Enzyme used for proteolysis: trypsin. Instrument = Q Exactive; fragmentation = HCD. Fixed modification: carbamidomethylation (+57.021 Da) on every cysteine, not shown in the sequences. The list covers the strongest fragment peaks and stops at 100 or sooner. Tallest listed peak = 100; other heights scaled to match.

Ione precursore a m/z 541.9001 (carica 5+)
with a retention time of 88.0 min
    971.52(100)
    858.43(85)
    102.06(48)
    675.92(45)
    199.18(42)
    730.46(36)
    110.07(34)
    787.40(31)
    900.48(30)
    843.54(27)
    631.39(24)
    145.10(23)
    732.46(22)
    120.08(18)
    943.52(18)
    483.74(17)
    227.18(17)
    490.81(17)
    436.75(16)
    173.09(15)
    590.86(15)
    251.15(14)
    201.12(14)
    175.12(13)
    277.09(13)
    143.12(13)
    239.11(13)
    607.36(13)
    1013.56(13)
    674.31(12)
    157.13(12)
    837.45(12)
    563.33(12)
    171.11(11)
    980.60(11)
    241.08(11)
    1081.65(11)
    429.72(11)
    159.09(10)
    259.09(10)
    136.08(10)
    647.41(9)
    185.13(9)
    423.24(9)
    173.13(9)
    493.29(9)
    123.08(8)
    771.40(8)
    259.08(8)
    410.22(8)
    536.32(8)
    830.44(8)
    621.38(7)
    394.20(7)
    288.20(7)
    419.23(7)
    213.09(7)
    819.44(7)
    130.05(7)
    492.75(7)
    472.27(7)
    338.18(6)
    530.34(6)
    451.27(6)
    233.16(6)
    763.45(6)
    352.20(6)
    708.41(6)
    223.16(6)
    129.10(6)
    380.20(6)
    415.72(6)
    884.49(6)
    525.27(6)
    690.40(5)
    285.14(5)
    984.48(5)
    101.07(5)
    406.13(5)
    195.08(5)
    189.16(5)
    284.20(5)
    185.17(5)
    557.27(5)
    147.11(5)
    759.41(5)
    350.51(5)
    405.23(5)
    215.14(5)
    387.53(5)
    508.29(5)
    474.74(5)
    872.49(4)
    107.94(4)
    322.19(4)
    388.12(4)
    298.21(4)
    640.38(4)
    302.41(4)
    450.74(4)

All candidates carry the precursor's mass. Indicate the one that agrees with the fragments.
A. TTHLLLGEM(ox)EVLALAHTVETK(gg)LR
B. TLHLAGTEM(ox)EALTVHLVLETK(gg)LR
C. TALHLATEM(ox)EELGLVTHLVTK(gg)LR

Candidate C. Matched b and y ions: 4 for A, 7 for B and 23 for C.

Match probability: 0.99
Peak identities:
imm. E 102.06
imm. H 110.07
a2 145.10
b2 173.09
y1 175.12
int(LGL) 284.20
y2 288.20
int(ALH) 322.19
int(VTH) 338.18
int(THL) 352.20
int(EM(ox)E-H2O) 388.12
b4-H2O 405.23
int(EM(ox)E) 406.13
b8-H2O++ 410.22
b8++ 419.23
b4 423.24
int(LVTH) 451.27
b9-H2O++ 483.74
y7++ 490.81
b9++ 492.75
y3 530.34
b5 536.32
b10++ 557.27
y9++ 590.86
b6 607.36
y4 631.39
y10++ 647.41
y11++ 675.92
b7-H2O 690.40
b7 708.41
y5 730.46
y12++ 732.46
b8-H2O 819.44
b8 837.45
y6 843.54
y7 980.60
b9 984.48
y8 1081.65